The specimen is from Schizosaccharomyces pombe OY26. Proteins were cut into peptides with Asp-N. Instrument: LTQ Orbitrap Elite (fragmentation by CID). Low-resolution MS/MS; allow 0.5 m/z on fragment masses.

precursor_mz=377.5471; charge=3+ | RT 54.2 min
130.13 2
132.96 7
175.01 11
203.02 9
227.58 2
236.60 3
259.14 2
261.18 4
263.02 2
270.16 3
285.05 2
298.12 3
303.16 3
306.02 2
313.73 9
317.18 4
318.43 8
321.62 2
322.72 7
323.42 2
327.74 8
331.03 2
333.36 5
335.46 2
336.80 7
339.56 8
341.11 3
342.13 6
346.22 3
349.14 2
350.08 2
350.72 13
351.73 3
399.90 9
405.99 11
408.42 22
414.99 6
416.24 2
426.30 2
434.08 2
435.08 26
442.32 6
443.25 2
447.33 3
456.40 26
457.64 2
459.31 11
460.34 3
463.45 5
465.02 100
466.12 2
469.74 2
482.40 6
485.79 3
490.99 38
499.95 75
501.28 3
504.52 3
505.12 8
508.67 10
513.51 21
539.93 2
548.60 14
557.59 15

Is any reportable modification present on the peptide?
Negative.

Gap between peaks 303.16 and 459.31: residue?
A gap of 156.15 fits arginine (R), residue mass 156.10.

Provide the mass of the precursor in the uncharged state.
1129.619 Da; that is (m/z − 1.00728) times 3.

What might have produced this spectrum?
DSIRSLRGLN
Reliability: 0.99

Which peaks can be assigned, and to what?
* 465.02 = y8++
* 499.95 = b9++
* 490.99 = b9-H2O++
* 408.42 = y7++
* 459.31 = y4
* 175.01 = a2
* 508.67 = y9++
* 203.02 = b2
* 339.56 = y9+++
* 132.96 = y1
* 460.34 = y4 iso1
* 303.16 = y3

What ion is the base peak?
That peak, m/z 465.02, is y8++: the last 8 residues (IRSLRGLN), charge 2+.

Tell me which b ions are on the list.
b2 and b9.

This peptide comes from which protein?
RNA-binding post-transcriptional regulator cip2 (cip2, Q09868), residues 497 to 506.

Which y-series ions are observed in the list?
y1, y3, y4, y7, y8 and y9.